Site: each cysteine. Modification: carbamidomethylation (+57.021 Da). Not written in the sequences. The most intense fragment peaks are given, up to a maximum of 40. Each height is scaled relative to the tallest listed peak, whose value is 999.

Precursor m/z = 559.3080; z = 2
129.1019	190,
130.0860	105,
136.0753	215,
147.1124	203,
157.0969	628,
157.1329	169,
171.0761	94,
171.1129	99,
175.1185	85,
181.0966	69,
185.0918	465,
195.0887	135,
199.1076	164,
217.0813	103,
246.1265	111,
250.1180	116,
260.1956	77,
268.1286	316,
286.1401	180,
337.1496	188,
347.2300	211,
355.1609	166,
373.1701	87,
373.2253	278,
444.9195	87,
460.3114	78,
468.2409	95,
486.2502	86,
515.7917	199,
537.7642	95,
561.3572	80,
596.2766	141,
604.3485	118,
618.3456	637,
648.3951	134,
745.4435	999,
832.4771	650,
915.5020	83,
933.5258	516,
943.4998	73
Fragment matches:
| m/z | ion |
|---|---|
| 147.1124 | y1 |
| 260.1956 | y2 |
| 347.2300 | y3 |
| 460.3114 | y4 |
| 561.3572 | y5 |
| 648.3951 | y6 |
| 745.4435 | y7 |
| 373.2253 | y7^2 |
| 832.4771 | y8 |
| 933.5258 | y9 |
| 515.7917 | y10^2 |
| 185.0918 | b2 |
| 286.1401 | b3 |
| 373.1701 | b4 |
| 129.1019 | y1-H2O |
| 130.0860 | y1-NH3 |
| 915.5020 | y9-H2O |
| 268.1286 | b3-H2O |
| 355.1609 | b4-H2O |
| 157.0969 | a2 |
| 171.1129 | int PT-CO |
| 181.0966 | int PT-H2O |
| 199.1076 | int PT |
Proposed peptides:
1. SPTSPSTLSLK: high
Modified residues: none | Monoisotopic mass: 1116.6027 Da | Error: -1.1 ppm | Protein: Bridging integrator 2 (BIN2, Q9UBW5) | Residues: 277-287 | Neutral mass: 1116.601 Da | Residues the ladder does not order: none

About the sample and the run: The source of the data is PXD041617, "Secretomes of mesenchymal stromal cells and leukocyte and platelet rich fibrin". Organism: Homo sapiens. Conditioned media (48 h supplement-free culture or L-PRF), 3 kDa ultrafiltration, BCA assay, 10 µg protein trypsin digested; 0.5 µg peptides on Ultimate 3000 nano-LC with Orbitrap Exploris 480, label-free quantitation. Conditions of this sample: material: L-PRF conditioned medium; extract: conditioned medium, 3 kDa ultrafiltration. Proteins were cut into peptides with trypsin. The experiment used HCD for fragmentation.